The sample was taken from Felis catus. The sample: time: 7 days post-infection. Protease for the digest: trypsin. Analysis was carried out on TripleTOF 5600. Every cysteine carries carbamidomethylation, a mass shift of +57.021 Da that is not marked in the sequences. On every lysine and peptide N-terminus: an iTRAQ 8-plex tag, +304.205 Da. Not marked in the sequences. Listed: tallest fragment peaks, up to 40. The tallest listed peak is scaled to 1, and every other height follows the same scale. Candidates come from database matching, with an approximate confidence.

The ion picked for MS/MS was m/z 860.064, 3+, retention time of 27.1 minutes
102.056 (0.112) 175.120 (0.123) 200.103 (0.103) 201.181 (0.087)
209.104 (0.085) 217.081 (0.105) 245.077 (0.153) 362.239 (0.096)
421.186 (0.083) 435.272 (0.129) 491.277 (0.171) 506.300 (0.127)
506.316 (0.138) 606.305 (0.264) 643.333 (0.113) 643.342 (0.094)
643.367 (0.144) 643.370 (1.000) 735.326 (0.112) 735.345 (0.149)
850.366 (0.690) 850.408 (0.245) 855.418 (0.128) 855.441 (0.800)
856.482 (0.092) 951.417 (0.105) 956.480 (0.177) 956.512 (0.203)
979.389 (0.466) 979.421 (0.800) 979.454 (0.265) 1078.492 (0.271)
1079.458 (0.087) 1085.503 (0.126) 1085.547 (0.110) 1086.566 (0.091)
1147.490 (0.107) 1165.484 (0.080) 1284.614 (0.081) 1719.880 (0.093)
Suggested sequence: GEDEDEVSEAQETPDHAIFR - confident
Modified residues: only the fixed ones; Theoretical neutral mass: 2577.1774 Da; Backbone bonds with an ion: 15 of 19; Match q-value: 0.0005; Protein: AE binding protein 1 (AEBP1, A0ABI7XDB0); Position in protein: 797-816; Protein's organism: Felis catus; Neutral mass: 2577.170 Da
Assignments:
102.056 immonium E
175.120 y1+
200.103 int. AQ
209.104 int. HA
217.081 int. SE
245.077 int. ED
362.239 b1+
421.186 int. PDHA
435.272 y3+
491.277 b2+
506.316 y4+
606.305 b3+
643.367 y5+
735.345 b4+
850.366 b5+
855.441 y7+
951.417 a6+
956.480 y8+
979.421 b6+
1078.492 b7+
1085.547 y9+
1147.490 b8-H2O+
1284.614 y11+